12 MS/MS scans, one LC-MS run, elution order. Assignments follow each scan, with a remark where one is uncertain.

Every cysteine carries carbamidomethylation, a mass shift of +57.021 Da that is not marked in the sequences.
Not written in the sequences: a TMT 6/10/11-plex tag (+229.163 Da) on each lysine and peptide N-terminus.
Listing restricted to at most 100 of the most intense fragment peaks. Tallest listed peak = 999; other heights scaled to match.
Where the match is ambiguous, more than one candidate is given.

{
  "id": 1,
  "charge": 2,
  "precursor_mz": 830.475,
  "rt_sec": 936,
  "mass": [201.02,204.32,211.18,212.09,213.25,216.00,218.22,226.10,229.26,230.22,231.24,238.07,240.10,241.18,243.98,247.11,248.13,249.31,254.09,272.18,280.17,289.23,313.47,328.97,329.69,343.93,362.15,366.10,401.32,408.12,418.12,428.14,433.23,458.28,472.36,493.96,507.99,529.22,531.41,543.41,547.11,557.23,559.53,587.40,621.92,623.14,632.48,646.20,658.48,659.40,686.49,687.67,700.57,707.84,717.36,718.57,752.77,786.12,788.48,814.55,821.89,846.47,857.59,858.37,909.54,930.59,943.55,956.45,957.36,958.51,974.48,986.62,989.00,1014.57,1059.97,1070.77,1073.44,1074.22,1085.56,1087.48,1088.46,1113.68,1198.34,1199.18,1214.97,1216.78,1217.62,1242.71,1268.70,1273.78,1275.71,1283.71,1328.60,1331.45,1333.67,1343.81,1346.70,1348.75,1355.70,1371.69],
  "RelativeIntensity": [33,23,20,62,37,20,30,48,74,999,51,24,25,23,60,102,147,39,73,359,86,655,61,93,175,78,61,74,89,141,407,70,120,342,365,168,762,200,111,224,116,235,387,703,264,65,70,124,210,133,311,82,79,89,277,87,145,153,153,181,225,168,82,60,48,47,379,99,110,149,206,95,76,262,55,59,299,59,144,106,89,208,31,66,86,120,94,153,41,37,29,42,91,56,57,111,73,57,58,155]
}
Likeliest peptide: KVQEAVEENR - 99%
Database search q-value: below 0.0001; Observed mass: 1658.935 Da; Order taken from the database: N9-R10
Marked peaks:
289.23  y2
418.12  y3
507.99  b5 2+
529.22  y4-H2O
547.11  y4
559.53  a1
587.40  b1
621.92  b7 2+
646.20  y5
658.48  a2
686.49  b2
687.67  b2 13C
717.36  y6
814.55  b3
846.47  y7
943.55  b4
956.45  y8-H2O
957.36  y8-NH3
974.48  y8
986.62  a5
1014.57  b5
1073.44  y9
1113.68  b6
1242.71  b7
1343.81  a8
1371.69  b8

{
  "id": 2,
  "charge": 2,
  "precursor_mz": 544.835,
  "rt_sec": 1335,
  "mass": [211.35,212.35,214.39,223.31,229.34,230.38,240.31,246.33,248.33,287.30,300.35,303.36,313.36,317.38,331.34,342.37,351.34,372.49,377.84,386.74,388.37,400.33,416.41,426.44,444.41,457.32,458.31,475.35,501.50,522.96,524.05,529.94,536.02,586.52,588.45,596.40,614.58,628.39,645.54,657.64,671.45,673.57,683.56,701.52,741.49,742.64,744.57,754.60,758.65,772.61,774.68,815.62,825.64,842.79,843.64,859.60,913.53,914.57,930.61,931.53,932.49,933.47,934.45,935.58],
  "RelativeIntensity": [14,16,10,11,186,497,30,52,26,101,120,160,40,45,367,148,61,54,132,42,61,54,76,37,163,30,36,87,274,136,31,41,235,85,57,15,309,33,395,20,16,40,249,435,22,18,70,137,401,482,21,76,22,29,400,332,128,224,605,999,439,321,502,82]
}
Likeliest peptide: TIGLSAAAR - 99%
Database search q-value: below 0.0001; Observed mass: 1087.655 Da; Order taken from the database: none
Marked peaks:
229.34  y2-NH3 or y5-H2O 2+
246.33  y2
300.35  y3-NH3
303.36  a1
317.38  y3
331.34  b1
388.37  y4
416.41  a2
426.44  b2-H2O
444.41  b2
457.32  y5-H2O
458.31  y5-NH3
475.35  y5
501.50  b3
536.02  parent-H2O 2+
586.52  a4
588.45  y6
614.58  b4
628.39  y7-NH3
645.54  y7
673.57  a5
683.56  b5-H2O
701.52  b5
741.49  y8-NH3
744.57  a6
754.60  b6-H2O
758.65  y8
772.61  b6
815.62  a7
825.64  b7-H2O
843.64  b7
914.57  b8

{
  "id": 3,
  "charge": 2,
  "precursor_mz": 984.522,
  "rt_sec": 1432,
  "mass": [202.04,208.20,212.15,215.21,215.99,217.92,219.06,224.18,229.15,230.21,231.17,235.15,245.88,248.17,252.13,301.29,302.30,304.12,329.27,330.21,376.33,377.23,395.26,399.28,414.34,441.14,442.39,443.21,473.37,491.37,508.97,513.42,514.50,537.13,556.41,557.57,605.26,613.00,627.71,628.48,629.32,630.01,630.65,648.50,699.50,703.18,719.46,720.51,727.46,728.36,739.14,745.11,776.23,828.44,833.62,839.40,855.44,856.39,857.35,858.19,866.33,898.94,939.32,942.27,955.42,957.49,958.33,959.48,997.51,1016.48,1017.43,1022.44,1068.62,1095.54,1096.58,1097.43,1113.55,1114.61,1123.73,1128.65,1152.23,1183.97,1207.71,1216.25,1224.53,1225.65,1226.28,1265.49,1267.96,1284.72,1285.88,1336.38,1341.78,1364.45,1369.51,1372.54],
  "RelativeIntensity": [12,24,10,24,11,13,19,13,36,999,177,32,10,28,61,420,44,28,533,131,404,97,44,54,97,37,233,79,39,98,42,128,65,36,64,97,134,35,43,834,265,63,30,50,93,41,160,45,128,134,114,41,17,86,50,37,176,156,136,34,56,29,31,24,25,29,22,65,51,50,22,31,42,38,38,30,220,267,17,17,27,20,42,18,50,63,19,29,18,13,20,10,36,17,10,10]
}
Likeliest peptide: VLADVQPCHNNDK - 99%
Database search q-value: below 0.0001; Observed mass: 1967.029 Da; Order taken from the database: C8-H9
Marked peaks:
301.29  a1
329.27  b1
376.33  y1
377.23  y1 13C
414.34  a2
442.39  b2
443.21  b2 13C
473.37  y2-H2O
491.37  y2
508.97  y6 2+
513.42  b3
557.57  y7 2+
605.26  y3
628.48  b4
629.32  b4 13C
699.50  a5
719.46  y4
720.51  y4 13C
727.46  b5
728.36  y10 2+
839.40  y5-NH3
855.44  b6
1016.48  y6
1017.43  y6 13C
1113.55  y7
1224.53  y8-NH3

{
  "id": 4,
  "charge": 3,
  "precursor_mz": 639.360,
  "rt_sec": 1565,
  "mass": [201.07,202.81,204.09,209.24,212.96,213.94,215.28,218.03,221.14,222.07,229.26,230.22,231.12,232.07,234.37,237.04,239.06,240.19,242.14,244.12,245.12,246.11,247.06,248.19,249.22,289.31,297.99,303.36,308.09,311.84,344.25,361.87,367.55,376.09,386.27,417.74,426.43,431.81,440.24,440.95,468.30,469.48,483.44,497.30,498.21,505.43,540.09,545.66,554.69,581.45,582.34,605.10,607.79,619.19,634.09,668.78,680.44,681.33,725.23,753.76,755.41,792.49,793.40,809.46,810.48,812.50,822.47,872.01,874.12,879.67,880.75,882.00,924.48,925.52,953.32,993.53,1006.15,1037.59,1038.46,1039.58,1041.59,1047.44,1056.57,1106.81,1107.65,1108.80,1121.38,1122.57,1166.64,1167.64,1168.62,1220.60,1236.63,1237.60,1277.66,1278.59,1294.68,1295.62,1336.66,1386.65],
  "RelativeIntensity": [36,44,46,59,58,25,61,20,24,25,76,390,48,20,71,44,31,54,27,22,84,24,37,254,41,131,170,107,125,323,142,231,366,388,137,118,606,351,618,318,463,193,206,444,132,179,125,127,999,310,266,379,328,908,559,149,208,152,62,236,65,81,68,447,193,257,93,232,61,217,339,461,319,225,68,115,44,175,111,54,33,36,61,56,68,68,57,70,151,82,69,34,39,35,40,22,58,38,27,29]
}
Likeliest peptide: RVHQEIDEVIGHVR - 99%
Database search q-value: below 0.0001; Observed mass: 1915.058 Da; Order taken from the database: V2-H3, H12-R14
Marked peaks:
311.84  b3 2+
376.09  b4 2+
386.27  b1
440.24  b5 2+
468.30  y4
469.48  y4 13C
545.66  b7-H2O 2+ or b7-NH3 2+
554.69  b7 2+
581.45  y5
619.19  b8 2+
668.78  b9 2+
680.44  y6
753.76  b11 2+
792.49  y7-NH3
809.46  y7
810.48  y7 13C
879.67  b5
924.48  y8
925.52  y8 13C
1037.59  y9
1038.46  y9 13C
1107.65  b7
1166.64  y10
1167.64  y10 13C
1236.63  b8
1237.60  b8 13C
1294.68  y11
1295.62  y11 13C

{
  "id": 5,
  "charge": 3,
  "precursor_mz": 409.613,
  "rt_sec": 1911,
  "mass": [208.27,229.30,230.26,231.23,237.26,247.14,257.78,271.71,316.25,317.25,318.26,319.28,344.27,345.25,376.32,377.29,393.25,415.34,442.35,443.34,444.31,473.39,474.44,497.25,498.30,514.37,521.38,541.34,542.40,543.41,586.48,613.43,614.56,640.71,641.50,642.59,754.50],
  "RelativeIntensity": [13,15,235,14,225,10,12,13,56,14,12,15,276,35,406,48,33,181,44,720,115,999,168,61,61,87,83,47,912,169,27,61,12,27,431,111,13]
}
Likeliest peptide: NVVVIPK - 99%
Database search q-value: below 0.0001; Observed mass: 1225.817 Da; Order taken from the database: none
Marked peaks:
237.26  y2 2+
316.25  a1
344.27  b1
376.32  y1
377.29  y1 13C
415.34  a2
442.35  y6 2+
443.34  b2
444.31  b2 13C
473.39  y2
474.44  y2 13C
514.37  a3
542.40  b3
543.41  b3 13C
586.48  y3
641.50  b4
642.59  b4 13C

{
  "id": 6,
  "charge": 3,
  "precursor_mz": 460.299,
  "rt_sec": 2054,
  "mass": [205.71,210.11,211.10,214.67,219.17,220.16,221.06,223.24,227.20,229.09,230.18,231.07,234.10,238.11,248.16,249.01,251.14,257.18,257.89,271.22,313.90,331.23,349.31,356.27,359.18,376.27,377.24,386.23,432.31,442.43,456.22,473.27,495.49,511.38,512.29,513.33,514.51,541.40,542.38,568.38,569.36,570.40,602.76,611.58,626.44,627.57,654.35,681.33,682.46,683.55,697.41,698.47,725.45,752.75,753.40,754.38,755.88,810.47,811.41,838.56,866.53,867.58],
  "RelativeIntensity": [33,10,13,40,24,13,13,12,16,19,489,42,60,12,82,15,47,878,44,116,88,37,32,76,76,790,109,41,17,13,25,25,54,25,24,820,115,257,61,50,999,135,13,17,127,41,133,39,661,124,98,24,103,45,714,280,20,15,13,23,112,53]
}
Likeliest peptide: QLPQLPPK - 50%; or LQPLQPPK - 35%
The fragments do not clearly separate these candidates.
Observed mass: 1377.875 Da
Marked peaks (first sequence):
376.27  y1
377.24  y1 13C
473.27  y2
511.38  y7 2+
568.38  b3

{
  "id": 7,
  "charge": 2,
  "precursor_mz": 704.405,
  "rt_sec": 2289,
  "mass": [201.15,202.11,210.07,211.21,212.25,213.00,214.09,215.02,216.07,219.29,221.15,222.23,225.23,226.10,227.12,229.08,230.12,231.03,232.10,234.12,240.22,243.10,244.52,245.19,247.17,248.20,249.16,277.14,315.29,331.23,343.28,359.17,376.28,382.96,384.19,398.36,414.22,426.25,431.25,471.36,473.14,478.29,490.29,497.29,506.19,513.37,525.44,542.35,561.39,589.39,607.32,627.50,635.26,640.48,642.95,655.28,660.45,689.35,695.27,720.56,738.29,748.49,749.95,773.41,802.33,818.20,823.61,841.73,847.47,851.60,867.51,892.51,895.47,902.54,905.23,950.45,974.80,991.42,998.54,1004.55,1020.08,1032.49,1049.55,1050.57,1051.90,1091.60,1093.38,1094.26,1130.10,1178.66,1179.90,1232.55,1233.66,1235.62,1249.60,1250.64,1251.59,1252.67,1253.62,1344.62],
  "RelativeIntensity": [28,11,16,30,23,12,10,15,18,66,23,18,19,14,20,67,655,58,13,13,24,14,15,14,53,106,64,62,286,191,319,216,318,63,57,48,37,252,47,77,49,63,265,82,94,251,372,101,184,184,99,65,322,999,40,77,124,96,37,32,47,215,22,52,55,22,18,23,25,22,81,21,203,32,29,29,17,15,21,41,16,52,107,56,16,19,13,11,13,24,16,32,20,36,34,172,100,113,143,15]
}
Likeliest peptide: EFELFHK - 99%
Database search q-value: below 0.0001; Observed mass: 1406.795 Da; Order taken from the database: none
Marked peaks:
331.23  a1
359.17  b1
376.28  y1
478.29  a2
506.19  b2
513.37  y2
525.44  y6 2+
607.32  a3
635.26  b3
660.45  y3
748.49  b4
773.41  y4
867.51  a5
895.47  b5
902.54  y5
1004.55  a6
1032.49  b6
1049.55  y6
1050.57  y6 13C

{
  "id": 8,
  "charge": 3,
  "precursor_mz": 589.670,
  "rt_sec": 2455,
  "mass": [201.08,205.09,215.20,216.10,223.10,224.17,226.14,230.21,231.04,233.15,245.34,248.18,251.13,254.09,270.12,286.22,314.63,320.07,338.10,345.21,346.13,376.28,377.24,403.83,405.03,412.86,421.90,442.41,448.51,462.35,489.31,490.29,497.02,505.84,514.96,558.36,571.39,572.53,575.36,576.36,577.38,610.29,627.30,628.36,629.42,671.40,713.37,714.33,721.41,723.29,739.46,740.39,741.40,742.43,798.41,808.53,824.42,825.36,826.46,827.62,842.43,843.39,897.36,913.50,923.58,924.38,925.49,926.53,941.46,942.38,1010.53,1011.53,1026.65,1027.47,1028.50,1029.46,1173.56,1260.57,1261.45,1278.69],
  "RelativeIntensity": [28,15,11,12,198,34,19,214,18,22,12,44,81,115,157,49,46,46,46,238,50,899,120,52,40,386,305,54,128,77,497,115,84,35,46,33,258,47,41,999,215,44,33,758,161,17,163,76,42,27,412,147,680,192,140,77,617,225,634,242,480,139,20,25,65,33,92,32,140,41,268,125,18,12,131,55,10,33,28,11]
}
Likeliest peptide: DPEGLTVSYSLK - 99%
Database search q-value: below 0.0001; Observed mass: 1765.988 Da; Order taken from the database: P2-E3
Marked peaks:
345.21  b1
376.28  y1
377.24  y1 13C
412.86  b6-H2O 2+
421.90  b6 2+
462.35  b7-H2O 2+
489.31  y2
490.29  y2 13C
514.96  b8 2+
558.36  y3-H2O
571.39  b3
572.53  b3 13C
576.36  y3
577.38  y3 13C
610.29  b4-H2O
628.36  b4
629.42  b4 13C
713.37  a5
721.41  y4-H2O
723.29  b5-H2O
739.46  y4
740.39  y4 13C
741.40  b5
742.43  b5 13C
808.53  y5-H2O
824.42  b6-H2O
825.36  b6-H2O 13C
826.46  y5
827.62  y5 13C
842.43  b6
843.39  b6 13C
923.58  b7-H2O
925.49  y6
926.53  y6 13C
941.46  b7
942.38  b7 13C
1010.53  b8-H2O
1011.53  b8-H2O 13C
1026.65  y7
1027.47  y7 13C
1028.50  b8
1029.46  b8 13C
1278.69  b10

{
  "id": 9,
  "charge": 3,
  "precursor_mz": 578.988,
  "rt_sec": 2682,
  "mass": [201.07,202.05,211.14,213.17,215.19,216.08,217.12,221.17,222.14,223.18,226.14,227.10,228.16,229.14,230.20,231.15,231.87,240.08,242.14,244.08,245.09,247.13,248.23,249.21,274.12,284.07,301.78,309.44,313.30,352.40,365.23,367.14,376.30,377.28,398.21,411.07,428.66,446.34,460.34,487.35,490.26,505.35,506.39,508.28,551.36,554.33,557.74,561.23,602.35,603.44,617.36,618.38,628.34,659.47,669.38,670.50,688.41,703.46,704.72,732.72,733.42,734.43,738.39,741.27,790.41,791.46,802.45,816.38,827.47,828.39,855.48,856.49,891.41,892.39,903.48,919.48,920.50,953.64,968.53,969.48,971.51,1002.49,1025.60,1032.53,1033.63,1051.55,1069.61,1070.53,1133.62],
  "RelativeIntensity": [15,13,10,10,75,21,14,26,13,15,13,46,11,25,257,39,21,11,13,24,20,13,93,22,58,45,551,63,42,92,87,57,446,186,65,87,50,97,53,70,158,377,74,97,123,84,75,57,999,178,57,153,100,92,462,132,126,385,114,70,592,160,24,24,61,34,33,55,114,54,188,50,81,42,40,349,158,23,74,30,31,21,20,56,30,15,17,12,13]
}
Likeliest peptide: M(+15.99)LQDWITPEK - 99%
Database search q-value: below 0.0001; Observed mass: 1733.942 Da; Order taken from the database: M1-L2
Marked peaks:
301.78  y3 2+
352.40  y4 2+
376.30  y1
460.34  b5 2+
487.35  y2-H2O
490.26  b2
505.35  y2
506.39  y2 13C
602.35  y3
603.44  y3 13C
618.38  b3
703.46  y4
733.42  b4
734.43  b4 13C
919.48  b5
920.50  b5 13C
1032.53  b6
1033.63  b6 13C
1133.62  b7

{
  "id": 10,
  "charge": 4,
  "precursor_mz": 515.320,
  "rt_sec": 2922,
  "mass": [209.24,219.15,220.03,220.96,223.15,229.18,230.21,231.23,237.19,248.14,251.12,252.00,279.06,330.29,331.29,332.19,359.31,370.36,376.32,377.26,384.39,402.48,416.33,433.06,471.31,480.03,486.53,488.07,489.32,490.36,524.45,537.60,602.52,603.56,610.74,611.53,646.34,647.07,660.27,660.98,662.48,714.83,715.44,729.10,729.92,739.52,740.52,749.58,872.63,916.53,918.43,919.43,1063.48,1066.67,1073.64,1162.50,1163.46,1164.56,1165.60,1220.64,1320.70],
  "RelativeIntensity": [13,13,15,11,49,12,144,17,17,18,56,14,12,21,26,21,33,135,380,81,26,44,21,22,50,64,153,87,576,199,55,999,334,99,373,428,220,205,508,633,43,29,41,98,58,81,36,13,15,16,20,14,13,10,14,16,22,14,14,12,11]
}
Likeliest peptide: EEIKDFVHLLK - 99%
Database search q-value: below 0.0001; Observed mass: 2057.251 Da; Order taken from the database: E1-E2, I3-K4
Marked peaks:
331.29  a1
370.36  y4 2+
376.32  y1
377.26  y1 13C
480.03  b4 2+
486.53  b8 3+
488.07  b2
489.32  y2
490.36  y2 13C
537.60  b5 2+
602.52  y3
603.56  y3 13C
610.74  b6 2+
660.27  b7 2+
729.10  b8 2+
739.52  y4
740.52  y4 13C
1073.64  b5

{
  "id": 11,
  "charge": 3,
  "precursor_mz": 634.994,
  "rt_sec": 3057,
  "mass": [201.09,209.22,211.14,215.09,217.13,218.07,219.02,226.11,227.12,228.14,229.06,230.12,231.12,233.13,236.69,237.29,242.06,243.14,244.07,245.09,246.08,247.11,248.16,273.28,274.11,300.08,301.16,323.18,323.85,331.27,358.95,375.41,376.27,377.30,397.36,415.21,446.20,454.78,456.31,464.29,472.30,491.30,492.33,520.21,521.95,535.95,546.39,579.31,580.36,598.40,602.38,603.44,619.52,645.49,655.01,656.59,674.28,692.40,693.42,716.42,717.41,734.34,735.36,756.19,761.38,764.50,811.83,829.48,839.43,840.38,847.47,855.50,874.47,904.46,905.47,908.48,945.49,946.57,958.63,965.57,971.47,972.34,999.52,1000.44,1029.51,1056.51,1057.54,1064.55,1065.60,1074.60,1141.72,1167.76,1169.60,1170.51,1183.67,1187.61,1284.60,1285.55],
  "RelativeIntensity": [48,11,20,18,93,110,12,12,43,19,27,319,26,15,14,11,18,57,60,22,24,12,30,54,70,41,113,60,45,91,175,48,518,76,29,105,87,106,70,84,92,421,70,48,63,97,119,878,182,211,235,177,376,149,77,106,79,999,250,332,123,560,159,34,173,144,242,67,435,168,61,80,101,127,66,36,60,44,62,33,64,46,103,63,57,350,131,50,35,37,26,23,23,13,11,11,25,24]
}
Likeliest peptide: AYDLFCGLDQDK - 99%
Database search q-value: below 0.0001; Observed mass: 1901.960 Da; Order taken from the database: none
Marked peaks:
273.28  a1
301.16  b1
376.27  y1
377.30  y1 13C
446.20  b2-H2O
464.29  b2
491.30  y2
492.33  y2 13C
579.31  b3
580.36  b3 13C
602.38  y3-NH3
619.52  y3
674.28  b4-H2O
692.40  b4
693.42  b4 13C
716.42  y4-H2O
734.34  y4
735.36  y4 13C
764.50  b11 2+
829.48  y5-H2O
839.43  b5
840.38  b5 13C
847.47  y5
904.46  y6
905.47  y6 13C
999.52  b6
1000.44  b6 13C
1056.51  b7
1057.54  b7 13C
1064.55  y7
1065.60  y7 13C
1169.60  b8
1170.51  b8 13C
1284.60  b9
1285.55  b9 13C

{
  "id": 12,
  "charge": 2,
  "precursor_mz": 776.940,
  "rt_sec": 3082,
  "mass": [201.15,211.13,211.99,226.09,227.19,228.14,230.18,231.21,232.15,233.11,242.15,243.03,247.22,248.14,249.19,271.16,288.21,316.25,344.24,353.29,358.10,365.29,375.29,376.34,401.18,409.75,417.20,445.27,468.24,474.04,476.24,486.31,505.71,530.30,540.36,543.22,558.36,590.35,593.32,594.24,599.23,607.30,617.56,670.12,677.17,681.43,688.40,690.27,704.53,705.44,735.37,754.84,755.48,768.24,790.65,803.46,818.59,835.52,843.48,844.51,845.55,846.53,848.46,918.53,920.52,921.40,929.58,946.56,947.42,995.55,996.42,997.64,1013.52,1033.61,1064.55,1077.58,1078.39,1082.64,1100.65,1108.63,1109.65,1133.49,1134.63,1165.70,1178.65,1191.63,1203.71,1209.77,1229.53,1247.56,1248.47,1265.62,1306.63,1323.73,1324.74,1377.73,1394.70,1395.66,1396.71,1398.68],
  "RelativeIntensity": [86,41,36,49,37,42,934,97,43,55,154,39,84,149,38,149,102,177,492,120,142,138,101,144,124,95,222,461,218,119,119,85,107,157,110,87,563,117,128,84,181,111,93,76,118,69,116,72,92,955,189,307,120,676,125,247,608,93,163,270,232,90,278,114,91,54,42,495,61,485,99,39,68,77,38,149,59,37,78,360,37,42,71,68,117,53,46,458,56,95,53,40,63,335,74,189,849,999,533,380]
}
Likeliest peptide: NTLFLQMTSLR - 98%
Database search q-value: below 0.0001; Observed mass: 1551.865 Da; Order taken from the database: L10-R11
Marked peaks:
271.16  y2-NH3
288.21  y2
316.25  a1
344.24  b1
375.29  y3
417.20  a2
445.27  b2
476.24  y4
530.30  a3
540.36  b3-H2O
558.36  b3
590.35  y5-NH3
607.30  y5
688.40  b4-NH3
705.44  b4
735.37  y6
768.24  parent-H2O 2+
818.59  b5
848.46  y7
918.53  a6
929.58  b6-NH3
946.56  b6
947.42  b6 13C
995.55  y8
996.42  y8 13C
1077.58  b7
1078.39  b7 13C
1108.63  y9
1109.65  y9 13C
1178.65  b8
1191.63  y10-H2O
1209.77  y10
1265.62  b9

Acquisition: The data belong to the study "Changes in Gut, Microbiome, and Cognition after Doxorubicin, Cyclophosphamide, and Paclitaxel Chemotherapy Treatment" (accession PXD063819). Species sampled: Mus musculus. Mice were treated with chemotherapy (doxorubicin, cyclophosphamide and paclitaxel) to relate intestinal inflammation, gut microbiome changes and cognitive changes. Proteins were quantified in one TMT multiplex combining treated and control samples, split into basic-pH super-fractions. Protein cleavage by trypsin. MS used: Orbitrap Eclipse. MS2 resolution: low (0.5 m/z tolerance).